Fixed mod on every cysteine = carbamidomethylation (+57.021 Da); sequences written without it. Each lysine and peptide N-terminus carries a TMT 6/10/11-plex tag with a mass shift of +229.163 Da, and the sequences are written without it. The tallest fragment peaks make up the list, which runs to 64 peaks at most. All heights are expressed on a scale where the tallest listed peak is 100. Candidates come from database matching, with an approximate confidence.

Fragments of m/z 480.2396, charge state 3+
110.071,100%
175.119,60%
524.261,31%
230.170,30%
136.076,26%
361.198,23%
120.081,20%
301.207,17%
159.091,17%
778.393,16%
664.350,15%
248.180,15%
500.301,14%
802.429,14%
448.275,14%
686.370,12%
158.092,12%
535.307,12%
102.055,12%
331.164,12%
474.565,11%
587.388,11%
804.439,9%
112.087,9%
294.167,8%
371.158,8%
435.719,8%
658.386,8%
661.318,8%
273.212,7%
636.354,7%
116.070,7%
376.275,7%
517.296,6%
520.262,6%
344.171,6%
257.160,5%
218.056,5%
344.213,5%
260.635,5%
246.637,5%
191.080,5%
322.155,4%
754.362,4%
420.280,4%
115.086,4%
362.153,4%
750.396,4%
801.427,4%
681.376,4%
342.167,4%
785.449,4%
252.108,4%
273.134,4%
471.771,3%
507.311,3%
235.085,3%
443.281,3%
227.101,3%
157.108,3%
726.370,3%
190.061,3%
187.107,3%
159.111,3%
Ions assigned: 102.06 -> Imm-E, 110.07 -> Imm-H, 112.09 -> Imm-R-NH3, 120.08 -> Imm-F, 136.08 -> Imm-Y, 157.11 -> y1-H2O, 158.09 -> y1-NH3, 159.09 -> Imm-W, 175.12 -> y1, 230.17 -> intact tag, 252.11 -> internal NH, 273.21 -> a1, 301.21 -> b1, 331.16 -> y4^2+, 344.17 -> y2-NH3, 361.20 -> y2, 420.28 -> a2, 448.28 -> b2, 474.57 -> precursor-NH3^3+, 507.31 -> a3, 517.30 -> b3-H2O, 524.26 -> y3, 535.31 -> b3, 636.35 -> a4, 661.32 -> y4, 664.35 -> b4, 750.40 -> a5, 778.39 -> b5
Best hit: AFSENHYWR
Confidence: almost certain
Next best: none in contention
Formula: C64[13C]4H92N17[15N]O17 | Calculated mass: 1437.6992 Da | Matched intensity: 69% | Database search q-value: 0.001 | Source protein: Hemopexin (HPX, Q3SZV7) | Position in protein: 269-277 | Observed mass: 1437.697 Da | Termini: one end was not made by the enzyme

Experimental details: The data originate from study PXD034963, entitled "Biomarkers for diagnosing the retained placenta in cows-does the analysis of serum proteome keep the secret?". Material from Bos taurus was analysed. Sample details: material: serum; time: 12-24 h after calving; mixed groups: retained placenta and physiologic puerperium samples plus pooled internal standard. Digest: trypsin. Source instrument: Q Exactive.